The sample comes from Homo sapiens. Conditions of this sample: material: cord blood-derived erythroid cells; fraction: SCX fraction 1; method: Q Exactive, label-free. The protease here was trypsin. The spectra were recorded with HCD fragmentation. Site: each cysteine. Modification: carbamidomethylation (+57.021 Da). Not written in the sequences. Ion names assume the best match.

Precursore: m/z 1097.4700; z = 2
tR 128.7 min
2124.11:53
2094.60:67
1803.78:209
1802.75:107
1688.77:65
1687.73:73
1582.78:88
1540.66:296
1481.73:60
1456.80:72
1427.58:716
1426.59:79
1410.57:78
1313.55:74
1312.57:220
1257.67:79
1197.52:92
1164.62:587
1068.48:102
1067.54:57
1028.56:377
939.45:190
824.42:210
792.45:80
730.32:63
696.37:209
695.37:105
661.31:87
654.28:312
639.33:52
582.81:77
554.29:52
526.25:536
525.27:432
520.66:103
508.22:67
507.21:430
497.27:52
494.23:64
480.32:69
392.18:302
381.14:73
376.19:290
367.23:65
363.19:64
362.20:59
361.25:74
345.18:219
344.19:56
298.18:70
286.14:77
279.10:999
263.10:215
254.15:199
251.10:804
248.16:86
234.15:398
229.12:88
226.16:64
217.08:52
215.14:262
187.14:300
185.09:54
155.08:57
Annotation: 234.15 is y2; 362.20 is y3; 525.27 is y4; 695.37 is y6; 824.42 is y7; 939.45 is y8; 1068.48 is y9; 1197.52 is y10; 1312.57 is y11; 1427.58 is y12; 1540.66 is y13; 1687.73 is y14; 1802.75 is y15; 279.10 is b2; 392.18 is b3; 507.21 is b4; 654.28 is b5; 344.19 is y3-H2O; 345.18 is y3-NH3; 1410.57 is y12-NH3; 251.10 is a2; 229.12 is internal LD; 263.10 is internal DF; 376.19 is internal LDF
Leading candidate: DYLDFLDDEEDQ[Deamidated]GIYQSK
Confidence in the match: low, 50%
Lower-ranked matches: DYLDFLDDEEDQGIYQ[Deamidated]SK - low, 45%
Same sequence; the site is what is uncertain.
From protein: DNA replication licensing factor MCM3 (MCM3, P25205)
Residues: 18-35
Protein's organism: Homo sapiens